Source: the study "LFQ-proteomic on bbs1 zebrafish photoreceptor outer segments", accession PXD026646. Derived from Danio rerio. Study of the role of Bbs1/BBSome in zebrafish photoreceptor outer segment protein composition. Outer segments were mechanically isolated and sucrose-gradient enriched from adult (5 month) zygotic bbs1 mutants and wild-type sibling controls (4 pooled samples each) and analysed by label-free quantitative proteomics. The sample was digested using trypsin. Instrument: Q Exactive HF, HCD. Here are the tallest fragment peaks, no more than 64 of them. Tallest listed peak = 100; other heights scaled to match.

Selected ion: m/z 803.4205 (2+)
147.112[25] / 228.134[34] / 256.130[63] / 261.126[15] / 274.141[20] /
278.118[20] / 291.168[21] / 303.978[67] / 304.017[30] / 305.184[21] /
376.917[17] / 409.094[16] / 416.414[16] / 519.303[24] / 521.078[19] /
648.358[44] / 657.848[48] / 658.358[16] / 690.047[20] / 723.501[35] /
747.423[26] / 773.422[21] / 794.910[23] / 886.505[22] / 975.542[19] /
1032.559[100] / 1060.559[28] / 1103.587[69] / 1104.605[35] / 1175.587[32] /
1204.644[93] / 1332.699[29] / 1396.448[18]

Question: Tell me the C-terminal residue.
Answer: Lysine (K)

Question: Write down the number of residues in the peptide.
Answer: Length: 16 residues.

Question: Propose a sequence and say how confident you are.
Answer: SSVQTAGDLVETLGTK, 99%

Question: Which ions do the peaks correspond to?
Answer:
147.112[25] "y1" / 228.134[34] "internal VQ" / 256.130[63] "b3-H2O" / 261.126[15] "unknown" / 274.141[20] "b3" /
278.118[20] "unknown" / 291.168[21] "unknown" / 303.978[67] "unknown" / 304.017[30] "unknown" / 305.184[21] "y3" /
376.917[17] "unknown" / 409.094[16] "unknown" / 416.414[16] "unknown" / 519.303[24] "unknown" / 521.078[19] "unknown" /
648.358[44] "y6" / 657.848[48] "y13-H2O²⁺" / 658.358[16] "unknown" / 690.047[20] "unknown" / 723.501[35] "unknown" /
747.423[26] "y7" / 773.422[21] "unknown" / 794.910[23] "precursor-NH3²⁺" / 886.505[22] "unknown" / 975.542[19] "y9" /
1032.559[100] "y10" / 1060.559[28] "unknown" / 1103.587[69] "y11" / 1104.605[35] "unknown" / 1175.587[32] "unknown" /
1204.644[93] "y12" / 1332.699[29] "y13" / 1396.448[18] "unknown"
Likely also present: GNLM[Oxidation]DSSIEQDLIR (2+, m/z 803.89): y6 = 773.422 | y7 = 886.505 | y9 = 1060.559 | y10 = 1175.587